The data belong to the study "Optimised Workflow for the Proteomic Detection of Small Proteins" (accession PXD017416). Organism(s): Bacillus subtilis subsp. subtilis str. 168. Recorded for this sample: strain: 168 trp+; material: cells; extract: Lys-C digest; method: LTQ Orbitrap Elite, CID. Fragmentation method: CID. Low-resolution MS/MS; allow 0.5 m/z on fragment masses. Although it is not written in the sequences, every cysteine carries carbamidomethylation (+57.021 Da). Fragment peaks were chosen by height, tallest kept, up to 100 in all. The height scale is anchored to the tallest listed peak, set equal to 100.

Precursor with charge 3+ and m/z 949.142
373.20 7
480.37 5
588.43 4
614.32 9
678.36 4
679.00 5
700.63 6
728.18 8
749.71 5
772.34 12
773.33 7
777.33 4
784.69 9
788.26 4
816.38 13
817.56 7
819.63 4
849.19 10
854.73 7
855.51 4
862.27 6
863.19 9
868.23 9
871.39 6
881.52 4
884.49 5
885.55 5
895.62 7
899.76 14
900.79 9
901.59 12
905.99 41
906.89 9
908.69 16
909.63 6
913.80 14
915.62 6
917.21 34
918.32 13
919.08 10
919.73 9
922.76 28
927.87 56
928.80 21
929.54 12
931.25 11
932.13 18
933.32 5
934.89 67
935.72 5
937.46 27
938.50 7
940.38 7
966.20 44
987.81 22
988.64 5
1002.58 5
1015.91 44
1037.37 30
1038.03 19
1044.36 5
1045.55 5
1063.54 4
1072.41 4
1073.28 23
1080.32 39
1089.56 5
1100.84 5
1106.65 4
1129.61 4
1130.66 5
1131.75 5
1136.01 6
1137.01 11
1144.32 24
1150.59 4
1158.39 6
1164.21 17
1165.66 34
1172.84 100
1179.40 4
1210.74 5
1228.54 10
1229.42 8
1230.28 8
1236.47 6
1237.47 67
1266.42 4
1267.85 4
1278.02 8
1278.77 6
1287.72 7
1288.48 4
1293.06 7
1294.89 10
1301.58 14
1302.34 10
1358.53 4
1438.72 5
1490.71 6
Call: [Carbamyl]-SLEEGQEVSFEIVEGNRGPQASNVVK [leaning]
Assigned peaks: 1172.84 y22^2+, 1237.47 y23^2+, 966.20 y18^2+, 1015.91 y19^2+, 905.99 y25^3+, 1080.32 y20^2+, 922.76 y17^2+, 1144.32 y21^2+, 1301.58 y24^2+, 816.38 b7, 849.19 y16^2+, 784.69 y15^2+, 868.23 y24^3+, 728.18 y14^2+, 817.56 b7 13C, 373.20 b3, 1490.71 b13, 881.52 y9-18, 678.36 y13^2+, 1150.59 b21^2+